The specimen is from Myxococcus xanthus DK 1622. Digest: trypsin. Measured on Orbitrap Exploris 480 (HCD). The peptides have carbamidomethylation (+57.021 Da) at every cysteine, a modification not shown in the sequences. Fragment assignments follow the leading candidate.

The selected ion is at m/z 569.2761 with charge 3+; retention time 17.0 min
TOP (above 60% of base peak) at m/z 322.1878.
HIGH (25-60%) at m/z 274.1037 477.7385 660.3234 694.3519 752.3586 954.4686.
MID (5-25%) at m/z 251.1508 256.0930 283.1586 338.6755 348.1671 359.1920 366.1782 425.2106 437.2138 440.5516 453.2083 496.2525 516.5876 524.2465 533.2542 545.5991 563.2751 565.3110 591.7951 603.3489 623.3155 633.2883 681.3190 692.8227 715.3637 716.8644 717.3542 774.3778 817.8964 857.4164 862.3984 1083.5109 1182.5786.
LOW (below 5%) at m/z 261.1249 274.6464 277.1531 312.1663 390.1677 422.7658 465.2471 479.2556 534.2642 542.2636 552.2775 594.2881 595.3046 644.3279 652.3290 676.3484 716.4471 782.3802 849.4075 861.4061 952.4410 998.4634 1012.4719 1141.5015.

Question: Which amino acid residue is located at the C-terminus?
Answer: R, arginine.

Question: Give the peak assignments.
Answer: 322.1878 (y2+), 660.3234 (y10++), 477.7385 (y7++), 954.4686 (y7+), 752.3586 (b7+), 694.3519 (y5+), 274.1037 (b3+), 565.3110 (y4+), 256.0930 (b3-H2O+), 1083.5109 (y8+), 545.5991 (y13+++), 366.1782 (internal DIH), 437.2138 (y3+), 524.2465 (b5+), 774.3778 (y12++), 1182.5786 (y9+), 817.8964 (y13++), 857.4164 (y6+), 692.8227 (b12++), 591.7951 (y9++), 623.3155 (b6+), 516.5876 (y12+++), 563.2751 (parent-H2O+++), 533.2542 (y8-H2O++), 425.2106 (b8++), 496.2525 (a5+), 716.8644 (y11++), 251.1508 (internal IH), 633.2883 (internal PYEKD), 338.6755 (y5-H2O++), 283.1586 (y4++), 453.2083 (internal SDIH), 1012.4719 (b9+), 849.4075 (b8+), 676.3484 (y5-H2O+), 274.6464 (y4-NH3++), 542.2636 (y8++), 261.1249 (internal PY), 465.2471 (internal DIHV), 390.1677 (internal EPY)

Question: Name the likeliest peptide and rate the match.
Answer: ASDIHVEPYEKDFR
Chance of being right: 0.99